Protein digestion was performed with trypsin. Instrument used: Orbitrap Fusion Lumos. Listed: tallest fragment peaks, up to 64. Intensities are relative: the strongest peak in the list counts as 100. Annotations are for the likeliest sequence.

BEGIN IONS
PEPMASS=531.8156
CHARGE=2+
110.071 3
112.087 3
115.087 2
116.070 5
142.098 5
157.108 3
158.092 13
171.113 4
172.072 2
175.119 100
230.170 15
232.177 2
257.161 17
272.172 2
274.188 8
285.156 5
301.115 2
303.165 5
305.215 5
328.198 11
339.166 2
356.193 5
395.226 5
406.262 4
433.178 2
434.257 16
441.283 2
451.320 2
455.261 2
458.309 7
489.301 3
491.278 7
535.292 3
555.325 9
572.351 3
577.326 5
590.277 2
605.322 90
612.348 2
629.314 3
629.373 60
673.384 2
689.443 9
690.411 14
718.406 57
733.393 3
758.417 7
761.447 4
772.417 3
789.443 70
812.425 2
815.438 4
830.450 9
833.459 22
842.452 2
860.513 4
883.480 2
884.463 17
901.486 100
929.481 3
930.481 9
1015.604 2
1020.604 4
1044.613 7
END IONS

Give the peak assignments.
* 112.087 = Imm-R-NH3
* 157.108 = y1-H2O+
* 158.092 = y1-NH3+
* 171.113 = internal-AV
* 172.072 = internal-GN
* 175.119 = y1+
* 257.161 = y2-NH3+
* 274.188 = y2+
* 285.156 = internal-GNI
* 305.215 = intact tag
* 328.198 = y3-NH3+
* 356.193 = internal-GNIA
* 406.262 = a1+
* 434.257 = b1+
* 441.283 = y4-NH3+
* 458.309 = y4+
* 491.278 = b2+
* 555.325 = y5-NH3+
* 572.351 = y5+
* 577.326 = a3+
* 605.322 = b3+
* 612.348 = y6-NH3+
* 629.373 = y6+
* 690.411 = a4+
* 718.406 = b4+
* 761.447 = a5+
* 772.417 = b5-NH3+
* 789.443 = b5+

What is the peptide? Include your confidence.
[TMTpro]-EGNIAVR
Chance of being right: 99%

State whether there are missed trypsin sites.
None were missed.

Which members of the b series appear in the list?
b1, b2, b3, b4 and b5.